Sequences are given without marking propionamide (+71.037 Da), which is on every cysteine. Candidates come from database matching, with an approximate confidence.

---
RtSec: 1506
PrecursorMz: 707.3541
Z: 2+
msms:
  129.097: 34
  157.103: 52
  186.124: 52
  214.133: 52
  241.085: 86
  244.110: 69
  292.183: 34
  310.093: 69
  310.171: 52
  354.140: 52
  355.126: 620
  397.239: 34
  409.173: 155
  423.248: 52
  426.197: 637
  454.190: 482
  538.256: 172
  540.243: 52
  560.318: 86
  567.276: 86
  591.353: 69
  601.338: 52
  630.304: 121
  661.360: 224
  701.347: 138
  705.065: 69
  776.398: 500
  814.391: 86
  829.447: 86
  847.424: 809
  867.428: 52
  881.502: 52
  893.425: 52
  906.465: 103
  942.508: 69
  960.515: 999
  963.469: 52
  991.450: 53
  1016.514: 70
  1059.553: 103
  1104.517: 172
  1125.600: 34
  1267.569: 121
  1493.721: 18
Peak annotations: 310.17 y2 +YK, 560.32 y4 +HL, 661.36 y5 +T, 776.40 y6 +D, 847.42 y7 +A, 960.52 y8 +L, 241.09 b2 +[-17.0265]-QE, 355.13 b3 +N, 454.19 b4 +V, 567.28 b5 +L, 991.45 b9, 1104.52 b10 +L, 942.51 y8-H2O, 426.20 a4, 354.14 DTH internal
Rank 1: [-17.0265]-QENVLADTHLYK
Conf.: almost certain, 99%
Also possible: none found
PTMs: cyclisation to pyroglutamate on the N-terminus; Formula: C63H96N16O21; Monoisotopic mass: 1412.6936 Da; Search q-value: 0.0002; Protein match: [histone H3]-lysine(4) N-trimethyltransferase (smyd1a, A0A8C4F9Y9); Order taken from the database: Q1-E2, Y11-K12

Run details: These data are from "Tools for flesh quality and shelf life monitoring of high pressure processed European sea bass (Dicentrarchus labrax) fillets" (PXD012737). Sample origin: Dicentrarchus labrax. Recorded for this sample: run type: pooled QC. The peptides result from digestion with trypsin. Instrument for these spectra: TripleTOF 5600.